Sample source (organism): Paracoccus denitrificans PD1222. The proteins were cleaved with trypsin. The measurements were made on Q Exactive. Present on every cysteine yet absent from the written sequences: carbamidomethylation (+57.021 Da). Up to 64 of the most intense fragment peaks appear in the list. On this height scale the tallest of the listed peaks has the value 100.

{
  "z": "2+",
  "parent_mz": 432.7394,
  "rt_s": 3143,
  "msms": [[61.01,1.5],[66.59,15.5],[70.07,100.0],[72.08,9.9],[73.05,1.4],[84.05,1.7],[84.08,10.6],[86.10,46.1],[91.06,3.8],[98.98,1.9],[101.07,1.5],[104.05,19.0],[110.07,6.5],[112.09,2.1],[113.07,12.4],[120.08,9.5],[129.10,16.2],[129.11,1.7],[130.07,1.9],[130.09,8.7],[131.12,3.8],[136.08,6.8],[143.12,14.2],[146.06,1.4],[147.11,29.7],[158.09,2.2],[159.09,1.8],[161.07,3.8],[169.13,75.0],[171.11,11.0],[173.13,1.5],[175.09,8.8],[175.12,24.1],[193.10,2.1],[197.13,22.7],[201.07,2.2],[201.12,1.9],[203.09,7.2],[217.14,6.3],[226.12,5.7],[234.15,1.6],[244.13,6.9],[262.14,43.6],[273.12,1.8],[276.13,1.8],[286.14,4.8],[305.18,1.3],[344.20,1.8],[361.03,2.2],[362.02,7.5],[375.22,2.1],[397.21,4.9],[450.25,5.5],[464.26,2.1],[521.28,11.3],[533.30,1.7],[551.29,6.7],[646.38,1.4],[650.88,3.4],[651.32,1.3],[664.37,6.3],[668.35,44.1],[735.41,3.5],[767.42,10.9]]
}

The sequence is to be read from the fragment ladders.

The neutral mass is 863.464 Da for the 2+ precursor at m/z 432.7394.

y ions read from the C-terminal end; the starting point is water plus a proton (19.018):
y1 175.12: +156.10 = R
y3 450.25: +275.13 = a gap that fits F + Q, or K + M(+15.99) (order open)
y4 521.28: +71.03 = A
y5 668.35: +147.07 = F
y6 767.42: +99.07 = V
Step from the final y ion to the whole peptide (MH+): 97.05 = P

b-ion series, N-terminus onward, starting at 1.007 (a proton):
b2 197.13: +196.12 = a gap that fits P + V (order open)
b3 344.20: +147.07 = F

That gives PVFA[gap 275.13]R; these steps do not settle the rest.

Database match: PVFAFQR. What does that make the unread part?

275.13 Da is FQ, whose residues add up to 275.127.
The peptide's calculated mass is 863.465 Da.

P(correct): 98%
Fragment ions: y1 175.12 | y3 450.25 | y4 521.28 | y5 668.35 | y6 767.42 | b2 197.13 | b3 344.20 | y1-NH3 158.09 | y5-NH3 651.32 | a2 169.13 | int FQ 276.13 | Imm-P 70.07 | Imm-V 72.08 | Imm-Q-NH3 84.05 | Imm-Q 101.07 | Imm-R-NH3 112.09 | Imm-F 120.08